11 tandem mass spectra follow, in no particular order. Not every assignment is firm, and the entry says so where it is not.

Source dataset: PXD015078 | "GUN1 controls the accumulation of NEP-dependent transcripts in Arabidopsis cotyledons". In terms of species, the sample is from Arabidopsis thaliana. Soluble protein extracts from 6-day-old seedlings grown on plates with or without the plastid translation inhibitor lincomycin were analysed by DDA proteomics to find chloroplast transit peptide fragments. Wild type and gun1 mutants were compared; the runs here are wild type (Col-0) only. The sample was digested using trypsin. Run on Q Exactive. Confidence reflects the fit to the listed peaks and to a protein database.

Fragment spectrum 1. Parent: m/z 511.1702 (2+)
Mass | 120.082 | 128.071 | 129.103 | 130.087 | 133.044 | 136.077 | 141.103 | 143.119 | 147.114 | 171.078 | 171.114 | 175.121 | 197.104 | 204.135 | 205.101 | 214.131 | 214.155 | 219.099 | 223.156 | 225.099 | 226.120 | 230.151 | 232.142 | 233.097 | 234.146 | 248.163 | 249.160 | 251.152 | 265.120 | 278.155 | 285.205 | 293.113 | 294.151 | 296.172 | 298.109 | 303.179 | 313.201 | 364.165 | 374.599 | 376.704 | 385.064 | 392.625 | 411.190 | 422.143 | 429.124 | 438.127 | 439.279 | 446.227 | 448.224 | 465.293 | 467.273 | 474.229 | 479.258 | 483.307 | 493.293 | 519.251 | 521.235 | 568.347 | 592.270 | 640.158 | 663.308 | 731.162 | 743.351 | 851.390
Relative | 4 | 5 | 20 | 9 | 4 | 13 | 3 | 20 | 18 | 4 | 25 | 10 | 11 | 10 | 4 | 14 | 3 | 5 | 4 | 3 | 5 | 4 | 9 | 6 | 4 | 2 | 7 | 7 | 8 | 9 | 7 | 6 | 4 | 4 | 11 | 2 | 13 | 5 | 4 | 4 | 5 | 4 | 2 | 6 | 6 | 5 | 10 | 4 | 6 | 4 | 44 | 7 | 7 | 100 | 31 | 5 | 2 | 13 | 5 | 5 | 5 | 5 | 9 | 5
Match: unassigned

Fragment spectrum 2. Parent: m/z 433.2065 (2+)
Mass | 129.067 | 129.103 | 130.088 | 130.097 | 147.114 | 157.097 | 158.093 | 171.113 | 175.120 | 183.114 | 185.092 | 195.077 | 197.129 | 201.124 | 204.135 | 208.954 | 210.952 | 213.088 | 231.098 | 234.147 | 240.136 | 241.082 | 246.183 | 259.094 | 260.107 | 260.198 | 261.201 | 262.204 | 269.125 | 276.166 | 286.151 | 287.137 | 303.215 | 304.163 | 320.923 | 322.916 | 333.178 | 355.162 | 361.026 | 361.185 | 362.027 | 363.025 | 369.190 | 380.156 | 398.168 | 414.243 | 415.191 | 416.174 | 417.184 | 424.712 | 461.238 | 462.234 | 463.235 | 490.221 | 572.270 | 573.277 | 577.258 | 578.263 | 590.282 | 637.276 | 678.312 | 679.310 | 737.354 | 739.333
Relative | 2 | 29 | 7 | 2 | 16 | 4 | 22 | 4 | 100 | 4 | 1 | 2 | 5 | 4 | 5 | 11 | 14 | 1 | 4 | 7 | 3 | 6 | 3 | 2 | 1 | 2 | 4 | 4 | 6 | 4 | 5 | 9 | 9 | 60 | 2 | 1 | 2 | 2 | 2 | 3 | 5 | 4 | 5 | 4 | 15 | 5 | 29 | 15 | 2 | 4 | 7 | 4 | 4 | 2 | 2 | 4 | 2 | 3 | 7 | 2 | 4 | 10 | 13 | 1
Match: QFEQEGK
Reliability: strong, 90%
Bond coverage: 6 of 6
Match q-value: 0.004
From protein: 3-mercaptopyruvate sulfurtransferase (RDH2, A0A1P8AU81)
Organism: Arabidopsis thaliana
Annotated peaks: 129.103 = y1-H2O | 147.114 = y1 | 737.354 = y6 | 130.088 = y1-NH3 | 590.282 = y5 | 461.238 = y4 | 204.135 = y2 | 333.178 = y3 | 572.270 = y5-H2O

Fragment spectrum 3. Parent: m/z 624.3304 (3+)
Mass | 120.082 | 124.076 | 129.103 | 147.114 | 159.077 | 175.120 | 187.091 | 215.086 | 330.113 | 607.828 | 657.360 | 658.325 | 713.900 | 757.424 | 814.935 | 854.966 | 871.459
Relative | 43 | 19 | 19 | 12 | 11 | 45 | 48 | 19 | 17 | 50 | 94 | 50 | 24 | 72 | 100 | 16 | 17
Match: not identified

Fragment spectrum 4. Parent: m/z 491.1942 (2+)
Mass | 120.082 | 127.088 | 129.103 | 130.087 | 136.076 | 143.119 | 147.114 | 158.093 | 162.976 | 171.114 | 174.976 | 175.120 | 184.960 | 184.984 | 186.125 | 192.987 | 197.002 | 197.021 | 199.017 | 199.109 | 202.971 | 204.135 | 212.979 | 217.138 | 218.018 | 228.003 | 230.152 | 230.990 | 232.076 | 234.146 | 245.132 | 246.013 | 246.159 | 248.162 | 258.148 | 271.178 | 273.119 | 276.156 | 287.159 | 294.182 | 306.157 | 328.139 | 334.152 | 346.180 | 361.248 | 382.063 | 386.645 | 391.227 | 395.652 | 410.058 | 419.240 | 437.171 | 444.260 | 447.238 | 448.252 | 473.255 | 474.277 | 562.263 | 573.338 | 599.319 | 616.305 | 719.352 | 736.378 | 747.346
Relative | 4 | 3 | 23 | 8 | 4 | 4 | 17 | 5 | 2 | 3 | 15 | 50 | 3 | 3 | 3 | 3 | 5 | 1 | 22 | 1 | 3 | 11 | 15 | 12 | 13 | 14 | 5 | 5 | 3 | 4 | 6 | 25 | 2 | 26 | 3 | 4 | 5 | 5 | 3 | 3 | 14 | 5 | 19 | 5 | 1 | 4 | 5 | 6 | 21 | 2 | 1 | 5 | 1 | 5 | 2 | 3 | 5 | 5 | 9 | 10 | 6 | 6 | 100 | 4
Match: unidentified

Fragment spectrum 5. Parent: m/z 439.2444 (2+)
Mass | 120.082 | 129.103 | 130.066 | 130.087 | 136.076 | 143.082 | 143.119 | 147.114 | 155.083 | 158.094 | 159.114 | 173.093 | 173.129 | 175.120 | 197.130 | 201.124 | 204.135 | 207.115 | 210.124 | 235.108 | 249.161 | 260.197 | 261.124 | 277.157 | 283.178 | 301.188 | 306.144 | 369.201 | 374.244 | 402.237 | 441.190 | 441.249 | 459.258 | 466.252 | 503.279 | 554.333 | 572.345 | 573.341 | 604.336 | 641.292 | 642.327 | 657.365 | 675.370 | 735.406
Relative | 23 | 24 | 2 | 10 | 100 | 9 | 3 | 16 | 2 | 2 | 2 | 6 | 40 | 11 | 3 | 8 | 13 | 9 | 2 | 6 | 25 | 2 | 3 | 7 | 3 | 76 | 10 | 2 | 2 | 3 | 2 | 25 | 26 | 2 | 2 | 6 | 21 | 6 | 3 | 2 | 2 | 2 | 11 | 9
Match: unknown

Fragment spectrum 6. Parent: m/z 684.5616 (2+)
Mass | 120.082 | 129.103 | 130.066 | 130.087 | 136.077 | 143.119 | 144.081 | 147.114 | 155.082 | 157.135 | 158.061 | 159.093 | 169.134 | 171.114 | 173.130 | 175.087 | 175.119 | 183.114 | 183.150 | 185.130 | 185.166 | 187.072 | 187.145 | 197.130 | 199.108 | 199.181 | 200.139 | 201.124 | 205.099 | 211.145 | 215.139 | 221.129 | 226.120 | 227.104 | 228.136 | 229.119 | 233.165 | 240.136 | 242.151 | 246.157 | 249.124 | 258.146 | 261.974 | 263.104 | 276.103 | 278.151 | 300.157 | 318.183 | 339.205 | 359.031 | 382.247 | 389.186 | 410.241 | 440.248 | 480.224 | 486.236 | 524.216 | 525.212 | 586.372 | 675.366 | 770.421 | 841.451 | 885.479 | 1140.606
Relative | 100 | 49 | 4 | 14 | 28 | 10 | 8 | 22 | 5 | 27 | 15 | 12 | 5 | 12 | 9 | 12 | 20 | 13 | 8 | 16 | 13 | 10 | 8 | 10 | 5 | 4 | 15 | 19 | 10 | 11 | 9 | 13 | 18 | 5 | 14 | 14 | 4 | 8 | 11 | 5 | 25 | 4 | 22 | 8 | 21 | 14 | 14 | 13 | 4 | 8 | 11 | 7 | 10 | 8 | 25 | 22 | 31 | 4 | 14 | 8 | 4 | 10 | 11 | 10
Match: unidentified

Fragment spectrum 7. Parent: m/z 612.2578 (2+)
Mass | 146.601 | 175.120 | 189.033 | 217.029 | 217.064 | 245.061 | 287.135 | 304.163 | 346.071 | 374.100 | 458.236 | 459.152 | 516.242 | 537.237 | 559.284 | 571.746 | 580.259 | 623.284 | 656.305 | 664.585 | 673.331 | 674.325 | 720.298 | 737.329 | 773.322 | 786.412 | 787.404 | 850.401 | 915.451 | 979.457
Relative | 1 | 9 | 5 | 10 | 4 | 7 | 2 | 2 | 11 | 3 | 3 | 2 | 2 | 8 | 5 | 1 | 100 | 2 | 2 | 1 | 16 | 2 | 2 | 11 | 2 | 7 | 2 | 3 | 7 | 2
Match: unidentified

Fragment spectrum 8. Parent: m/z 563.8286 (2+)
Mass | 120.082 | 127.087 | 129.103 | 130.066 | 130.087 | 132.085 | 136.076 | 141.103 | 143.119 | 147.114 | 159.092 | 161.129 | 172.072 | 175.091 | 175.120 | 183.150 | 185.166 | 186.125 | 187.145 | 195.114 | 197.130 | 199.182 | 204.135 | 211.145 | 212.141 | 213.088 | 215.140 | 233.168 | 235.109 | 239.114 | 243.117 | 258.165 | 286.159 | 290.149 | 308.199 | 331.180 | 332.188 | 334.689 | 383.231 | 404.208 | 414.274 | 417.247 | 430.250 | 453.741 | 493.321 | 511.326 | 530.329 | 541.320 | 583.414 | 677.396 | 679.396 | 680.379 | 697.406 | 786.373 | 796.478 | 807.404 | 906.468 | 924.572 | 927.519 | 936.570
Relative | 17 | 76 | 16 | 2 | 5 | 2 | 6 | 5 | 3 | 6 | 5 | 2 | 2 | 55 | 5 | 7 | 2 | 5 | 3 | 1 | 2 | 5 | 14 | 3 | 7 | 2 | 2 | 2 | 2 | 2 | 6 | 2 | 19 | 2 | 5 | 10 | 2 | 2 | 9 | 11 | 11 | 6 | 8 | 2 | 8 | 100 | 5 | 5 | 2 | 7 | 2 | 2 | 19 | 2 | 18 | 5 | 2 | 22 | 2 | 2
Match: no confident match

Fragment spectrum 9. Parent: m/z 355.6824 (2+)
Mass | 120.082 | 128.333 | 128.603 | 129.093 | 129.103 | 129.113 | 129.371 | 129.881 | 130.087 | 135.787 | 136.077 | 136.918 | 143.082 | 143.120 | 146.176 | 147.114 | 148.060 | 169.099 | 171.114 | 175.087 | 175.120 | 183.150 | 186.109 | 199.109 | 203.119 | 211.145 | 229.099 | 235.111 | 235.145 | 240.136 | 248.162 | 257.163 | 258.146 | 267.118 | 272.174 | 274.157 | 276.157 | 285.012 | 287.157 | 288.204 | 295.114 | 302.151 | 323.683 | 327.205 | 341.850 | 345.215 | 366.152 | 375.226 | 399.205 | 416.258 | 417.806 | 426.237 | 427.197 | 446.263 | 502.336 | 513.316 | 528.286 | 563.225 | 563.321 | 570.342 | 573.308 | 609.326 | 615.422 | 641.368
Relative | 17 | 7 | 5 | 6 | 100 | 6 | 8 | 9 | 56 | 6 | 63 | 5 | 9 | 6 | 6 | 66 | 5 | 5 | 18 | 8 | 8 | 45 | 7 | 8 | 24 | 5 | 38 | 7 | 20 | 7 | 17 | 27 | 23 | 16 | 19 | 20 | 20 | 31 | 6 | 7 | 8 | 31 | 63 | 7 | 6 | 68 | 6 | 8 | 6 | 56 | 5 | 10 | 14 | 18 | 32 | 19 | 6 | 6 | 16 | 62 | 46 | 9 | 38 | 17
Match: unidentified

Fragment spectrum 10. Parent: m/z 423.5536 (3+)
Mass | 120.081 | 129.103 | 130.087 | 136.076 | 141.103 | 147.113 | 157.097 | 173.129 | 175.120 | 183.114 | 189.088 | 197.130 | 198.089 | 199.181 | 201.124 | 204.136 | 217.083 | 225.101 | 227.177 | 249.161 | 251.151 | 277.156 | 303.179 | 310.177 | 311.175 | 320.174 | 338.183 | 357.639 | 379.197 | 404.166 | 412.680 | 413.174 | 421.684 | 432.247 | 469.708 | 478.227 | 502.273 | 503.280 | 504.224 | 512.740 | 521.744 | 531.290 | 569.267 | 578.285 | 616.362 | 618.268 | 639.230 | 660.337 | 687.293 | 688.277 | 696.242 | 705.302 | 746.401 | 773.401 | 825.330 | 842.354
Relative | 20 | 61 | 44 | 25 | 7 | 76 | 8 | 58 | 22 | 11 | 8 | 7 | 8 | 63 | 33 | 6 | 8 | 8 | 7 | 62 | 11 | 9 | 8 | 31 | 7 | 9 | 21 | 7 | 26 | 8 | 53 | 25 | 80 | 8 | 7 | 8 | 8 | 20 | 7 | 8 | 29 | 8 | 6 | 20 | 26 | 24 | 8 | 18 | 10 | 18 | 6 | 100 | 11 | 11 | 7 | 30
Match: unknown

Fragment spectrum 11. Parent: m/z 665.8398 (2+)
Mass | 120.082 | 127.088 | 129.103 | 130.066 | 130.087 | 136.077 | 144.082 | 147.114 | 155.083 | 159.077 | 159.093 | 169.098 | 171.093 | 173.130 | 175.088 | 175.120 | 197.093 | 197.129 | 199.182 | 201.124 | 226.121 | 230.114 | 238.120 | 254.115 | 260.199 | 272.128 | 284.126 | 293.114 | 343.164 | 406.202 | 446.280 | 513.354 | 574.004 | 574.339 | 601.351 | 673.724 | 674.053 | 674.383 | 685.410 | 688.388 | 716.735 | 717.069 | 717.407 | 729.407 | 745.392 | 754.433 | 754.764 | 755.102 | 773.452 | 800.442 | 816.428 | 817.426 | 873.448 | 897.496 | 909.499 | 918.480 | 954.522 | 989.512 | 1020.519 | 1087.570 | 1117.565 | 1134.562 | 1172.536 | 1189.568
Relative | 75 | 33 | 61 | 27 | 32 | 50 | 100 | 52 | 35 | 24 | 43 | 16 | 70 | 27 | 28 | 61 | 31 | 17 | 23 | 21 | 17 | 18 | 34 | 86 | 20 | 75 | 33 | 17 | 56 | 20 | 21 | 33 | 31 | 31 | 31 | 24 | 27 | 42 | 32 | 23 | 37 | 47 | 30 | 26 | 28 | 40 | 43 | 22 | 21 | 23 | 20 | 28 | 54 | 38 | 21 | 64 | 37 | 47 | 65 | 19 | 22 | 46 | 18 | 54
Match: unknown